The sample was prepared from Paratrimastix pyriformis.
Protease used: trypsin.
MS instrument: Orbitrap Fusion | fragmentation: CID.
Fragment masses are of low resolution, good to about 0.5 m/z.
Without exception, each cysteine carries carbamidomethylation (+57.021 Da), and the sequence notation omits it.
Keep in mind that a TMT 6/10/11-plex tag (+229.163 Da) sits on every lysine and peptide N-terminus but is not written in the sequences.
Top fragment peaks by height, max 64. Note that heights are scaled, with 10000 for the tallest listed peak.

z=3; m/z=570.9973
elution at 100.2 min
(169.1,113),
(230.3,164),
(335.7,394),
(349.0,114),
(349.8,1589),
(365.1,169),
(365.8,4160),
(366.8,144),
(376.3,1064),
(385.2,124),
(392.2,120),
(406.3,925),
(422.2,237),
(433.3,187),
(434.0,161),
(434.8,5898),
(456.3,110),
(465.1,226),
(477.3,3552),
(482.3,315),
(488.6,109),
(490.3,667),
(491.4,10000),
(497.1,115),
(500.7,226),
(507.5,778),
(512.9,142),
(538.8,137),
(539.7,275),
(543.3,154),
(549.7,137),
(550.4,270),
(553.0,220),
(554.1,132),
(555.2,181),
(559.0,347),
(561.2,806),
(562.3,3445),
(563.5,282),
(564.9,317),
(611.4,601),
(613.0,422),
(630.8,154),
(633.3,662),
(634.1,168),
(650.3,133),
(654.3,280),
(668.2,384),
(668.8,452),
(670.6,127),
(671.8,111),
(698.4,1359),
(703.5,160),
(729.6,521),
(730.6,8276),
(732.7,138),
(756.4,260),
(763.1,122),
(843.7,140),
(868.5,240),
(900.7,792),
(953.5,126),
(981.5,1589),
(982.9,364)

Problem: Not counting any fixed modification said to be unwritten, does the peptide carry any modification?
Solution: The answer is no.

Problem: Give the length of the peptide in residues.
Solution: It contains 11 residues.

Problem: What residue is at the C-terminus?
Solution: Lysine, written K.

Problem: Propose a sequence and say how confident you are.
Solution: {"MEAHIGLPAWK": "99%"}

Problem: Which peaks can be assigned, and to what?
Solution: b4++ 349.8 | y4++ 365.8 | y1+ 376.3 | b5++ 406.3 | y5++ 422.2 | b6++ 434.8 | b7-H2O++ 482.3 | b2+ 490.3 | b7++ 491.4 | y7++ 507.5 | b8++ 539.7 | b3+ 561.2 | y2+ 562.3 | y2+ isotope 563.5 | y9++ 611.4 | y3+ 633.3 | y3+ isotope 634.1 | b4+ 698.4 | y4+ 730.6 | b6+ 868.5 | y6+ 900.7 | b7+ 981.5

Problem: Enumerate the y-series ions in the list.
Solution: y1, y2, y3, y4, y5, y6, y7 and y9.